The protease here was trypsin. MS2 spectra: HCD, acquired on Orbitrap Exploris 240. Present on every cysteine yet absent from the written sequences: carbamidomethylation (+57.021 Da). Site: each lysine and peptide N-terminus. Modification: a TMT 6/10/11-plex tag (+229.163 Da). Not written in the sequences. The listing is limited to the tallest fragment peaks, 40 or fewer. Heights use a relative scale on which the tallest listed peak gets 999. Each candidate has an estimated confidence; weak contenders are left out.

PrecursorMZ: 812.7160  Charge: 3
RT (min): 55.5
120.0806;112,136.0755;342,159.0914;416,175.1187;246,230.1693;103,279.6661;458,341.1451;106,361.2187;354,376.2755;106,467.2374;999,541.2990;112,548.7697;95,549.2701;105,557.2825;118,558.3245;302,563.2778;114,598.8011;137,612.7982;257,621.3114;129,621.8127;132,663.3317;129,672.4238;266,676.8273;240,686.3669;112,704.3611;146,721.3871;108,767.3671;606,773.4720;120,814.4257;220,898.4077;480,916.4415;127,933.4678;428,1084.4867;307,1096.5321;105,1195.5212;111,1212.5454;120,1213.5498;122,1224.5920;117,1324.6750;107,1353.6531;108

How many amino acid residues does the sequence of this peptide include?
Length: 18 residues.

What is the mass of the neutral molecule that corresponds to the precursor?
In daltons, 2435.126, from (m/z − 1.00728) × 3.

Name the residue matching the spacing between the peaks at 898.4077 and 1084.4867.
Subtraction gives 186.0790, which matches the residue mass of tryptophan (W) (186.0793).

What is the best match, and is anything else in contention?
RGDYPDYQQWMGFSDSVR, probability 99%

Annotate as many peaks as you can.
immonium F: 120.0806
immonium Y: 136.0755
immonium W: 159.0914
y1: 175.1187
whole tag: 230.1693
b3++: 279.6661
y3: 361.2187
b6++: 467.2374
b3-NH3: 541.2990
b7++: 548.7697
b7++ isotope: 549.2701
b3: 558.3245
y5: 563.2778
b8++: 612.7982
b9++: 676.8273
b4-NH3: 704.3611
b4: 721.3871
y7: 767.3671
y8: 898.4077
b6-NH3: 916.4415
b6: 933.4678
y9: 1084.4867
b7: 1096.5321
y10-NH3: 1195.5212
y10: 1212.5454
y10 isotope: 1213.5498
b8: 1224.5920

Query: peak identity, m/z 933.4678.
The peak at m/z 933.4678 is b6: the first 6 residues (RGDYPD), charge 1+.